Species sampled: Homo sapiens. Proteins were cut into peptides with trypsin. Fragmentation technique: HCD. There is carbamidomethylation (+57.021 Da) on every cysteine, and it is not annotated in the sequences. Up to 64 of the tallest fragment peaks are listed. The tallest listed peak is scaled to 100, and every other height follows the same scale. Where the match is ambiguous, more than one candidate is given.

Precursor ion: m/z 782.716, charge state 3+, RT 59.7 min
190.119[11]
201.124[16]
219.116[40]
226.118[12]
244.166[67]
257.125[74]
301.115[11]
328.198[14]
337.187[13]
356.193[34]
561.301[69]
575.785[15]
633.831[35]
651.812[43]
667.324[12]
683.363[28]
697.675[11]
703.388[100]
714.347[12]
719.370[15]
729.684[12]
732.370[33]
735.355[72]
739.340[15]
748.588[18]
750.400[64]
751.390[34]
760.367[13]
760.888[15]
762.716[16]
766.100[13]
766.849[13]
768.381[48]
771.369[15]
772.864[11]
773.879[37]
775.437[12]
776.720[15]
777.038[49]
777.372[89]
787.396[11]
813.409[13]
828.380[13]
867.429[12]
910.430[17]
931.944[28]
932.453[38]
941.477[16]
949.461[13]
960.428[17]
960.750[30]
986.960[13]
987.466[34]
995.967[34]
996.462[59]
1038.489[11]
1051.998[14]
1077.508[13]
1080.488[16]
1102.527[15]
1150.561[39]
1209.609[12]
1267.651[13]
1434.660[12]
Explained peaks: y2+ 244.166, y5+ 561.301, y7+ 775.437, y11+ 1209.609, y12++ 633.831, y13++ 683.363, y15++ 787.396, y16++ 867.429, y17++ 931.944, y18++ 995.967, y20++ 1102.527, y20+++ 735.355, b2+ 257.125, b3+ 356.193, b9+ 1080.488, b13+ 1434.660, b19++ 1051.998, y18-H2O++ 986.960, y18-NH3++ 987.466, b15-NH3++ 828.380, a3+ 328.198, p-H2O+++ 776.720, p-NH3+++ 777.038, p-NH3+++ 13C 777.372, y17++ 13C 932.453, y18++ 13C 996.462
Hits: {"(+43.01)-VNVQECHAVGPEAHTIPGYPK": "99%"}
PTMs: carbamylation on the N-terminus | Formula: C102H156N30O32S | Calculated mass: 2345.1223 Da | Species: Homo sapiens | Order not shown by the fragments: H7-A8, P11-A13, T15-I16, P17-Y19, P20-K21